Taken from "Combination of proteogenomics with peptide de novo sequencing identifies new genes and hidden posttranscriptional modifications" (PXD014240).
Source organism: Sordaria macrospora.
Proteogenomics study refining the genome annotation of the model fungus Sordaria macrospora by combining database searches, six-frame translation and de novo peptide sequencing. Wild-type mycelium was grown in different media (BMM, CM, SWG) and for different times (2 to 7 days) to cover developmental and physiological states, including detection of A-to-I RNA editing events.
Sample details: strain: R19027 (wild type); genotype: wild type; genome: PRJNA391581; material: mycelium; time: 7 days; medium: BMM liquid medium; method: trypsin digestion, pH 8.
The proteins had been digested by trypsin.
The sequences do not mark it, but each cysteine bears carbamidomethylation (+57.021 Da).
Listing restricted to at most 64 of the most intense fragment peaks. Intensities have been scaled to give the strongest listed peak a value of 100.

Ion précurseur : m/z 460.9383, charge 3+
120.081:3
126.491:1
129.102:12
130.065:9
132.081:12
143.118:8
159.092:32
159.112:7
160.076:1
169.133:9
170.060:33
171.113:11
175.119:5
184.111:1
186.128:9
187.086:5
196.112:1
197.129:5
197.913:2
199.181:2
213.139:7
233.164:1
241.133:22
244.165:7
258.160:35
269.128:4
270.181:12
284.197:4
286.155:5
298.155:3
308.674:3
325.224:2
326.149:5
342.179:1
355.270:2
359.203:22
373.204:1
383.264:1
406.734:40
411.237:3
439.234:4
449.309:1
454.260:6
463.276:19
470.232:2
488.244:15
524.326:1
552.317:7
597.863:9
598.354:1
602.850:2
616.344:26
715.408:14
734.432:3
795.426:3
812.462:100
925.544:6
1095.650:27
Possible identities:
* WVGILPVKEPSR [0.99]
PTMs: none
Elemental formula: C65H105N17O16
Precursor error: +0.4 ppm
Matched intensity: 69%
Protein: Thiamine pyrophosphokinase (SMACR_05633, A0A8S8ZM02)
Organism: Sordaria macrospora
Measured neutral mass: 1379.793 Da
Order taken from the database: G3-I4, P10-S11
What each peak is: 143.118 GI-CO internal | 159.092 imm(W) | 169.133 PV-CO internal | 171.113 GI internal | 175.119 y1 | 197.129 PV internal | 258.160 a2 | 270.181 VGI internal | 284.197 GIL internal | 286.155 b2 | 308.674 y5^2 | 325.224 PVK internal | 342.179 y3-NH3 | 359.203 y3 | 383.264 VGIL internal | 406.734 y7^2 | 463.276 y8^2 | 470.232 y4-H2O | 488.244 y4 | 597.863 y11^2 | 616.344 y5 | 715.408 y6 | 812.462 y7 | 925.544 y8 | 1095.650 y10